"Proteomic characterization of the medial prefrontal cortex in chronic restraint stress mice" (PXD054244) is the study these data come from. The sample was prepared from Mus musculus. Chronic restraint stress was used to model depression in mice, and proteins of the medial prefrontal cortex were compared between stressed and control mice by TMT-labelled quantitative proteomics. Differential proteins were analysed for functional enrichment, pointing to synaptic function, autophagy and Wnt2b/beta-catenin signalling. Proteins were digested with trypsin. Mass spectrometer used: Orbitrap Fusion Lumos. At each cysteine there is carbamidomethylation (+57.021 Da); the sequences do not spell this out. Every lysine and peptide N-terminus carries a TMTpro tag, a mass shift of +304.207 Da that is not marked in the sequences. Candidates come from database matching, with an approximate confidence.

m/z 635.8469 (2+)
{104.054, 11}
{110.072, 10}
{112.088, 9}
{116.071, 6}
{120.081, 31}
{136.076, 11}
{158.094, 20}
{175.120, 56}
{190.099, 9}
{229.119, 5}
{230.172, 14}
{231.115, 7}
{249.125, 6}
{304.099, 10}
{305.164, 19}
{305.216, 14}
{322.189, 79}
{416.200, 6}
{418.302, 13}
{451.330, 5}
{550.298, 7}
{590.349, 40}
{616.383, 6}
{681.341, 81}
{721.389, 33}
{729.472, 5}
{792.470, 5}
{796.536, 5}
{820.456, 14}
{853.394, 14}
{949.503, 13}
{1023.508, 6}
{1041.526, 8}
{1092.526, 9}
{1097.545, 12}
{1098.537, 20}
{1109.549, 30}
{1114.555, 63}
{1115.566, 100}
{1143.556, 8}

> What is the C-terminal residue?
Arginine, R.

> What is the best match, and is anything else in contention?
- IGDMVEFR: 99%

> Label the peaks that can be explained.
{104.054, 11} imm(M)
{110.072, 10} n/a
{112.088, 9} imm(R-NH3)
{116.071, 6} n/a
{120.081, 31} imm(F)
{136.076, 11} n/a
{158.094, 20} y1-NH3
{175.120, 56} y1
{190.099, 9} n/a
{229.119, 5} internal VE
{230.172, 14} n/a
{231.115, 7} internal MV
{249.125, 6} n/a
{304.099, 10} internal GDM
{305.164, 19} y2-NH3
{305.216, 14} whole tag
{322.189, 79} y2
{416.200, 6} n/a
{418.302, 13} b1
{451.330, 5} n/a
{550.298, 7} y4
{590.349, 40} b3
{616.383, 6} n/a
{681.341, 81} y5
{721.389, 33} b4
{729.472, 5} n/a
{792.470, 5} a5
{796.536, 5} n/a
{820.456, 14} b5
{853.394, 14} y7
{949.503, 13} b6
{1023.508, 6} n/a
{1041.526, 8} n/a
{1092.526, 9} n/a
{1097.545, 12} n/a
{1098.537, 20} n/a
{1109.549, 30} n/a
{1114.555, 63} n/a
{1115.566, 100} n/a
{1143.556, 8} n/a